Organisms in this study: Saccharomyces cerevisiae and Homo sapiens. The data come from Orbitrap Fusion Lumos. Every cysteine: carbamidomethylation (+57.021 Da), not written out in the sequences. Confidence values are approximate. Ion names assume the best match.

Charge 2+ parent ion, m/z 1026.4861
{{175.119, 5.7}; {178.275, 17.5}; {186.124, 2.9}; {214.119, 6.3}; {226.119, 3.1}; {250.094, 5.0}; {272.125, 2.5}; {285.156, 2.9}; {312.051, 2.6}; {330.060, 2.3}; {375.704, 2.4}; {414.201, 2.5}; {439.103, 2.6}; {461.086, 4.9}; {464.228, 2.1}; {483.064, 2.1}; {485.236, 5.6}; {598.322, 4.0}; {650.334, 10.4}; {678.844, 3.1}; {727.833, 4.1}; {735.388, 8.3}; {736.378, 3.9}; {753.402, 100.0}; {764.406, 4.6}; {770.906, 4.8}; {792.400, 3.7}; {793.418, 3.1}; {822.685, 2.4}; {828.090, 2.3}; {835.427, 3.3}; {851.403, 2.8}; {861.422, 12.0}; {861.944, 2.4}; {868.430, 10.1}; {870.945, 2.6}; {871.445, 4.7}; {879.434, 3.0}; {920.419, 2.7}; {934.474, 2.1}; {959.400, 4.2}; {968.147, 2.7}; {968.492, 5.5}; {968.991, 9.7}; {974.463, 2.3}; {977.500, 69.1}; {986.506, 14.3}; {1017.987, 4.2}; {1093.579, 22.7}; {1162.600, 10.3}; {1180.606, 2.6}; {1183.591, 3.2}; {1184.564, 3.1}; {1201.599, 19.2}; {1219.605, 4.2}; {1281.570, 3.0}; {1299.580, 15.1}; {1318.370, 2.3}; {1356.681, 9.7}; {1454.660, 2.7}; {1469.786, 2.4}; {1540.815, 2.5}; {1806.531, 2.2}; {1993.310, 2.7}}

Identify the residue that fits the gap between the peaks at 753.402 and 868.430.
The residue mass of aspartate (D) is 115.027, which matches the gap of 115.028.

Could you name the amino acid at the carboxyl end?
R = arginine.

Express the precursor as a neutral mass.
Multiplying (m/z − 1.00728) by 2 gives a neutral mass of 2050.958 Da.

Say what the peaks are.
175.119	y1 +R
753.402	y9
868.430	y10 +D
1093.579	y12 +PK
1454.660	y15 +GHS(ph)
727.833	y15^2
214.119	b2 +NV
285.156	b3 +A
414.201	b4 +E
485.236	b5 +A
598.322	b6 +L
792.400	b8 +GH
959.400	b9 +S(ph)
1299.580	b12 +PKD
736.378	y9-NH3
851.403	y10-NH3
1162.600	y13-H3PO4
650.334	y14-H3PO4^2
1356.681	y15-H3PO4
678.844	y15-H3PO4^2
1540.815	y17-H3PO4
770.906	y17-H3PO4^2
835.427	y18-H3PO4^2
870.945	y19-H3PO4^2
861.422	b9-H3PO4
1201.599	b12-H3PO4
1281.570	b12-H2O
186.124	a2
764.406	a8
977.500	prec-H3PO4^2
1017.987	prec-NH3^2
272.125	int. AEA
871.445	y19-H3PO4^2 13C

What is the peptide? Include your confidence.
  NVAEALGHS(ph)PKDPGGGGGPVR: confident